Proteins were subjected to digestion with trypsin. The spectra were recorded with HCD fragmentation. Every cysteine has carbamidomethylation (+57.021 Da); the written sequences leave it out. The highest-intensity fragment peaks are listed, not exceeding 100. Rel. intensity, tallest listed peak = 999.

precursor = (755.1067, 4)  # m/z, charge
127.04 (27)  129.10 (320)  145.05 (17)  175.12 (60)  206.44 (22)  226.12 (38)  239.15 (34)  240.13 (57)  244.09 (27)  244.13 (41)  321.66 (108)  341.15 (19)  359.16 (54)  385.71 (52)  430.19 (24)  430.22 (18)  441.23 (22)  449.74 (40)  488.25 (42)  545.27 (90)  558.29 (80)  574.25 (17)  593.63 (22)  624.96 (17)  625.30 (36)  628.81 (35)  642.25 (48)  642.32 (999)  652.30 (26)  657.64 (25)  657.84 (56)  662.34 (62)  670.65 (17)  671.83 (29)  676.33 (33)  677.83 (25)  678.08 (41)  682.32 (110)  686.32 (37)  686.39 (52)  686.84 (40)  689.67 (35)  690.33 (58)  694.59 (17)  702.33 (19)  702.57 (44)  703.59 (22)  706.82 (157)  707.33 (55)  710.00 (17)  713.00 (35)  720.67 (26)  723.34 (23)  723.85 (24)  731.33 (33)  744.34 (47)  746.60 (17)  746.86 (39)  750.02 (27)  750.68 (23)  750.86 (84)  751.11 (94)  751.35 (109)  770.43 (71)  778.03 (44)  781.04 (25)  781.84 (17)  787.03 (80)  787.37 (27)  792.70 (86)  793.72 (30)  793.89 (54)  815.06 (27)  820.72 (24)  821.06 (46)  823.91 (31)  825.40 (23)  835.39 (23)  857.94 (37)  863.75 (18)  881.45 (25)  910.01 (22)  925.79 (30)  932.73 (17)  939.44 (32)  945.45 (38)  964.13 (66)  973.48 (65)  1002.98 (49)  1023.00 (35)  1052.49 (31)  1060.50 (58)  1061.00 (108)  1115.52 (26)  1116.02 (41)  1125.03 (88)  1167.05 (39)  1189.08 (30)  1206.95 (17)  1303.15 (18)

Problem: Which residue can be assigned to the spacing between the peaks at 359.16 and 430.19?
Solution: The residue matching the gap of 71.03 is alanine (A), residue mass 71.04.

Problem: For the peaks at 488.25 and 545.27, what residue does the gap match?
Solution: The gap equals 57.02 and corresponds to glycine (G), which has a residue mass of 57.02.

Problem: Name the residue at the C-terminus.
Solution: Arginine, R.

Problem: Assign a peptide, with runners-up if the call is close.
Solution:
  KDDAKKGDDGSGEKSKDQDDQKPGPSER (prob. 99%)

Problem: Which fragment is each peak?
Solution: 175.12 -> y1+, 226.12 -> b2-H2O+, 244.09 -> int(DQ), 244.13 -> b2+, 321.66 -> y6++, 341.15 -> b3-H2O+, 359.16 -> b3+, 385.71 -> y7++, 430.19 -> b4+, 441.23 -> y8-NH3++, 449.74 -> y8++, 488.25 -> y4+, 545.27 -> y5+, 558.29 -> b5+, 625.30 -> y6-NH3+, 628.81 -> y11++, 642.32 -> y6+, 652.30 -> b13++, 682.32 -> y19+++, 686.32 -> y12++, 686.39 -> b6+, 707.33 -> b14-H2O++, 720.67 -> y20+++, 750.02 -> b21+++, 750.86 -> precursor-NH3++++, 751.11 -> precursor-NH3++++ M+1, 751.35 -> b15-NH3++, 770.43 -> y7+, 778.03 -> y22+++, 792.70 -> b22+++, 793.89 -> y14++, 820.72 -> y23+++, 821.06 -> y23+++ M+1, 823.91 -> b16++, 857.94 -> y15++, 881.45 -> y8-NH3+, 945.45 -> b18++, 973.48 -> b9+, 1002.98 -> b19++, 1023.00 -> y19++, 1060.50 -> b20++, 1061.00 -> b20++ M+1, 1115.52 -> b21-H2O++, 1116.02 -> b21-H2O++ M+1